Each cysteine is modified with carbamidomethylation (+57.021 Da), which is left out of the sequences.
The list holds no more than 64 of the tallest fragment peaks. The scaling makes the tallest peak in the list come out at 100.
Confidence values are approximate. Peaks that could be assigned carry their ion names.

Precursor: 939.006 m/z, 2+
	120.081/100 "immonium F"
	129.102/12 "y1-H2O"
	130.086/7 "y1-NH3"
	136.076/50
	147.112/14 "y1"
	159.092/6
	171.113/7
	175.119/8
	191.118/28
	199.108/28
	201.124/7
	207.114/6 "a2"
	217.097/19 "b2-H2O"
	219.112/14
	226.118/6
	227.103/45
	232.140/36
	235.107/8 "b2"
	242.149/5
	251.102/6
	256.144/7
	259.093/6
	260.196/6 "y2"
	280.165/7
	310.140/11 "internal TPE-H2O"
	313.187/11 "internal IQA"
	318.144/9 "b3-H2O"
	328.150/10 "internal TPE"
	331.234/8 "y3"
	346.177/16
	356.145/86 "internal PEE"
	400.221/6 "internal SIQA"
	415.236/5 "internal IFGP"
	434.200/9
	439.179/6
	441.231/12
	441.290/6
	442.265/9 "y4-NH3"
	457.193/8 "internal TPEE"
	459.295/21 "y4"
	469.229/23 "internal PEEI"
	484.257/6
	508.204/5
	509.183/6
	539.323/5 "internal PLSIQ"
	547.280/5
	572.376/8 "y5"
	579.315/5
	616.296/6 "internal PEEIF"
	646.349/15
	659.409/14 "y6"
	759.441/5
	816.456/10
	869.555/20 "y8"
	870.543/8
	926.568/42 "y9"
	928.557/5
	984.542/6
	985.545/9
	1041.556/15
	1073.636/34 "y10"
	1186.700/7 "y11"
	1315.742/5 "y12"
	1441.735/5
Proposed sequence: FSTPEEIFGPLSIQALK
Confidence: confident
Chemical formula: C88H137N19O26; Measured neutral mass: 1875.997 Da

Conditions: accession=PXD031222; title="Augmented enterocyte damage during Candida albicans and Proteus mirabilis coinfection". Species listed for the study: Candida albicans and Proteus mirabilis HI4320. Sample details: strain: HI4320; medium: KBM cell culture medium; treatment: none (unconditioned medium); time: 5 h. Proteolytic enzyme: trypsin. What were the spectra measured on? Q Exactive HF.